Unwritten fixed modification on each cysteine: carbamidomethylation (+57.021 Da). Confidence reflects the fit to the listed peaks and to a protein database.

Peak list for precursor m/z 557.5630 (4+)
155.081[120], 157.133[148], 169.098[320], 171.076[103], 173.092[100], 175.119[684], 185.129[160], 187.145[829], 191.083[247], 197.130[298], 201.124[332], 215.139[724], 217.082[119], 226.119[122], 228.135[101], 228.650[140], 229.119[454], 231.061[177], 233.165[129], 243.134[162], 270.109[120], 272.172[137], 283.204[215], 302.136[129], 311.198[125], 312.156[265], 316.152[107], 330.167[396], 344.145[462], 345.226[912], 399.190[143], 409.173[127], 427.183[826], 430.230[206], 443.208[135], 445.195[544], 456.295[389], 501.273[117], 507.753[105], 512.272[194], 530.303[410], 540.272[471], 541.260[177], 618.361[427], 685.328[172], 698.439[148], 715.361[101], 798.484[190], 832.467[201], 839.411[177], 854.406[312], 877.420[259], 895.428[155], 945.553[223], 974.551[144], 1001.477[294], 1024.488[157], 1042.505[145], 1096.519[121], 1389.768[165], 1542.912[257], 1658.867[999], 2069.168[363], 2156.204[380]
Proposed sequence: ASGTRPDPVIRPAAPGDLPALR
Posterior probability: 0.90
Mods: none
Formula: C97H163N31O29
Precursor mass error: -0.2 ppm
Backbone bonds with an ion: 7 of 21
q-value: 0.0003
Protein match: Acetyltransferase (GNAT) family protein (SRIMR7_07910, A0ABY3Z0N9)
Location: 3-24
Organism: Streptomyces rimosus
Observed mass: 2226.223 Da
Annotated peaks:
175.119 y1
226.119 int APG
228.650 y4(2+)
270.109 int PGD
312.156 int DPV
456.295 y4
530.303 y11-H2O(2+)
685.328 b7
1389.768 b14
1542.912 y15
1658.867 b17
2069.168 y20
2156.204 y21

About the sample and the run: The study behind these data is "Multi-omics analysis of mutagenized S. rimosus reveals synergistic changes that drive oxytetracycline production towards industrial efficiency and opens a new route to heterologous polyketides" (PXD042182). The sample derives from Streptomyces rimosus subsp. rimosus. The sample: material: cells. The sample was digested using trypsin. Spectra were acquired on Q Exactive HF. Fragments with a clear isotope pattern were recalculated as singly charged ions.